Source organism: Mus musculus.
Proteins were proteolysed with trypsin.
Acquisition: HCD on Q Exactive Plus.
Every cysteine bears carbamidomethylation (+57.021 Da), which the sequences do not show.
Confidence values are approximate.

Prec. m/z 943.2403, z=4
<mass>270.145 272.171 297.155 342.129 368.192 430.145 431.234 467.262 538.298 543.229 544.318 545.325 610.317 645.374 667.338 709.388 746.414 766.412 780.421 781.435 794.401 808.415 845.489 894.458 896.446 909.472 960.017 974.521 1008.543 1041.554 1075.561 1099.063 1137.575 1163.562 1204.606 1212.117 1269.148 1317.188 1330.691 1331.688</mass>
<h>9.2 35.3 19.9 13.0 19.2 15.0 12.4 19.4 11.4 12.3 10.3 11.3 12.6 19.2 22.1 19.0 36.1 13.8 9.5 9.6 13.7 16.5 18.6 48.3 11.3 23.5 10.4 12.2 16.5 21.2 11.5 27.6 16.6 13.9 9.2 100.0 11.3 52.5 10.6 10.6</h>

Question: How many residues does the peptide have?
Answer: 33 residues long.

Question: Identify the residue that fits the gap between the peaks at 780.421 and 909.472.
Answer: gap=129.051; residue=glutamate (E); residue mass=129.043

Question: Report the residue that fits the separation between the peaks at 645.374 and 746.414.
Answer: Gap of 101.040 observed, consistent with residue mass 101.048 for threonine (T).

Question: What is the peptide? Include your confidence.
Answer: {"IEPAQAVAEVEPLPEDYYTRPVNLTEVTTLQQR": "high, 99%"}

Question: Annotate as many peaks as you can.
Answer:
- 297.155: PAQ internal
- 342.129: PED internal
- 368.192: PAQA internal
- 431.234: y3
- 467.262: PAQAV internal
- 538.298: y9++
- 544.318: y4
- 610.317: b6
- 645.374: y5
- 709.388: b7
- 746.414: y6
- 780.421: b8
- 808.415: y20+++
- 845.489: y7
- 909.472: b9
- 960.017: y16++
- 974.521: y8
- 1008.543: b10
- 1041.554: y17++
- 1075.561: y9
- 1099.063: y18++
- 1137.575: b11
- 1212.117: y20++
- 1317.188: y22++
- 1330.691: b13-NH3
- 1331.688: b13-NH3 iso1

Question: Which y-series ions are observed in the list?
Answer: y3, y4, y5, y6, y7, y8, y9, y16, y17, y18, y20 and y22.

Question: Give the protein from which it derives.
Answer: Dynactin subunit 4 (Dctn4, Q8CBY8), residues 223 to 255.

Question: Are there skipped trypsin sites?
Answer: There are none.

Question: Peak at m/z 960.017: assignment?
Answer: m/z 960.017 is assigned as y16++, that is, the last 16 residues (YTRPVNLTEVTTLQQR), charge 2+.